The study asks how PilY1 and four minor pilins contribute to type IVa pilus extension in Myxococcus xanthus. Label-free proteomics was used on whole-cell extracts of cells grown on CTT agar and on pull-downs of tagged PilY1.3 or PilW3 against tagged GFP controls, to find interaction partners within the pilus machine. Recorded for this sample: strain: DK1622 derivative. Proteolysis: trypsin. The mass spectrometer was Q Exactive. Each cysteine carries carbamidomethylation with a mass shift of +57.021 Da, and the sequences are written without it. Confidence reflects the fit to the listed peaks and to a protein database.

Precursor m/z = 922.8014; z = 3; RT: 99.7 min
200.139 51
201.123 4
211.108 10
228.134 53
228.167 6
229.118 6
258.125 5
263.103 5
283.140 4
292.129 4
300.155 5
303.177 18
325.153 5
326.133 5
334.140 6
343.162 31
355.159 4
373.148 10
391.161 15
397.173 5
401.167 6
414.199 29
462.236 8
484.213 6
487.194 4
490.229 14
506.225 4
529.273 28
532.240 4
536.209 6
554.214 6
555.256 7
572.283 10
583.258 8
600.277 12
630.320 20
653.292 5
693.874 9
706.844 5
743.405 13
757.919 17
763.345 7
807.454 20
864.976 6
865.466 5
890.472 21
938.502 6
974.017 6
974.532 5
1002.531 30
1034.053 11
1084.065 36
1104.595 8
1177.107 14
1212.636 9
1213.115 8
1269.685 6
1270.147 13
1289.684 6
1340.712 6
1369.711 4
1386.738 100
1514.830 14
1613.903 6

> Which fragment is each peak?
303.177 y2 +QR, 529.273 y4 +PE, 630.320 y5 +T, 743.405 y6 +L, 890.472 y7 +F, 1104.595 y9 +TL, 1289.684 y11 +GQ, 1386.738 y12 +P, 693.874 y12 2+, 1514.830 y13 +K, 757.919 y13 2+, 1613.903 y14 +V, 807.454 y14 2+, 864.976 y15 2+ +D, 938.502 y16 2+ +F, 974.017 y17 2+ +A, 1002.531 y18 2+ +G, 1084.065 y19 2+ +Y, 1177.107 y20 2+ +W, 228.134 b2 +NL, 343.162 b3 +D, 414.199 b4 +A, 600.277 b5 +W, 763.345 b6 +Y, 1369.711 y12-NH3, 211.108 b2-NH3, 325.153 b3-H2O, 326.133 b3-NH3, 397.173 b4-NH3, 200.139 a2, 572.283 a5, 201.123 LD-CO internal, 229.118 LD internal, 258.125 AW internal, 263.103 FD internal, 283.140 PGQ internal, 292.129 YGA internal, 300.155 LDA internal, 334.140 AFD internal, 355.159 PEQ internal, 373.148 DAW internal, 391.161 GAFD internal

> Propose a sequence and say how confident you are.
NLDAWYGAFDVKPGQTLFLTPEQR
Match confidence: 0.99
Competing matches: nothing close